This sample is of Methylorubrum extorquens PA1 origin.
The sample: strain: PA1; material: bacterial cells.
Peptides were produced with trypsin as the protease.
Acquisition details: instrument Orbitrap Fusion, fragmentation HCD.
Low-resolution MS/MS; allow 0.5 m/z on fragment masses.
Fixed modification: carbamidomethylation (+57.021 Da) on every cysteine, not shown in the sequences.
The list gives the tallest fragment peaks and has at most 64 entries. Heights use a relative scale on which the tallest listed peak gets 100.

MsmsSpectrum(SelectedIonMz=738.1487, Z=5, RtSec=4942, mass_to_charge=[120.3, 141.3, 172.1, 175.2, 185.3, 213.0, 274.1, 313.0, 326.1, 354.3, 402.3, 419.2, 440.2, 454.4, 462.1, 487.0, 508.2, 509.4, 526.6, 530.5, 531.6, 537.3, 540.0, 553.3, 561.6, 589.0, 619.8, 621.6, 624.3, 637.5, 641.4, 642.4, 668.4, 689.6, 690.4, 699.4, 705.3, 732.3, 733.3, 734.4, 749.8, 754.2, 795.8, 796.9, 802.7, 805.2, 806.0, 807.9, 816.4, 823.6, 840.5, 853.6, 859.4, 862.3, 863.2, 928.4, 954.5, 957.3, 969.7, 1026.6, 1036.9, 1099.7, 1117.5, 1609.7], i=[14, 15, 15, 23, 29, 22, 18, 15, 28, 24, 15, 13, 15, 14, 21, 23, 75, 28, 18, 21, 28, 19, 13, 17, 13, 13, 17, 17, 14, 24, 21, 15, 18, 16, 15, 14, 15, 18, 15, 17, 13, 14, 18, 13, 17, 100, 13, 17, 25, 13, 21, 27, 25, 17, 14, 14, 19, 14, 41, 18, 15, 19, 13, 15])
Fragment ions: y1 +R (175.2), y2 +V (274.1), y4 +PH (508.2), y5 +E (637.5), y14++ (805.2), y19++ (1026.6), b2 +VI (213.0), b7 (734.4), b8 +Q (862.3), b11-H2O (1117.5), a2 (185.3), y8 or y17++ (969.7), imm F (120.3)
Call: VIDGFMAQTGDPTGTGSGGSELPDLNAEFNAEPHVR - 90%
Formula: C157H240N44O57S | Error: +3.2 ppm | Matched intensity: 32% | Bonds covered: 9 of 35 | Taxon: Methylorubrum extorquens | Measured neutral mass: 3685.707 Da